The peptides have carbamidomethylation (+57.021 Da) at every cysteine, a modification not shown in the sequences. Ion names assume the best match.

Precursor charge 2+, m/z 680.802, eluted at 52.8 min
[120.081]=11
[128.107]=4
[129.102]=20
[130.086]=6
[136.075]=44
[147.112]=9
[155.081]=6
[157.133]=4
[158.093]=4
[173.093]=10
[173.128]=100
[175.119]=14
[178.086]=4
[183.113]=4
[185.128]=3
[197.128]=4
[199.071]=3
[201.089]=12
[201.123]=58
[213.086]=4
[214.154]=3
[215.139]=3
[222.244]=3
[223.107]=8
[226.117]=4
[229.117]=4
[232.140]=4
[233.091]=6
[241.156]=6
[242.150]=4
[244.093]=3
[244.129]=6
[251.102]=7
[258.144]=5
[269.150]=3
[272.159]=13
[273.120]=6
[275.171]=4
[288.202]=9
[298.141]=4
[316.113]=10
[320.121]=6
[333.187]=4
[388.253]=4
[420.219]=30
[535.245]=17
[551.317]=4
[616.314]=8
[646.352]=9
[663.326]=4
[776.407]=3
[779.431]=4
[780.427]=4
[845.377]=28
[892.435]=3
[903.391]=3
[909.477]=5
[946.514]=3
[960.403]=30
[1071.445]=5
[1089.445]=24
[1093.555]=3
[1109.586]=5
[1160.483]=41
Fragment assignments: 175.119: y(1)+ +R | 232.140: y(2)+ +G | 333.187: y(3)+ +T | 420.219: y(4)+ +S | 535.245: y(5)+ +D | 845.377: y(7)+ +YF | 960.403: y(8)+ +N[Deamidated] | 1089.445: y(9)+ +E | 1160.483: y(10)+ +A | 201.123: b(2)+ +SL | 272.159: b(3)+ +A | 158.093: y(1)-NH3+ | 1071.445: y(9)-H2O+ | 183.113: b(2)-H2O+ | 173.128: a(2)+ | 157.133: int(LA-CO) | 185.128: int(LA) | 316.113: int(AEN[Deamidated]) | 120.081: imm. F | 136.075: imm. Y
ID: SLAEN[Deamidated]YFDSTGR (prob. 0.99)
Elemental formula: C58H85N15O23
Calculated mass: 1359.5943 Da
Matched intensity: 65%
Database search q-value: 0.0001
Measured neutral mass: 1359.589 Da

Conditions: Material from Mus musculus was analysed. Conditions of this sample: material: male germ cells; time: round spermatids; fraction: fraction 1. The proteins underwent trypsin digestion. Spectra were recorded on Q Exactive HF using HCD fragmentation.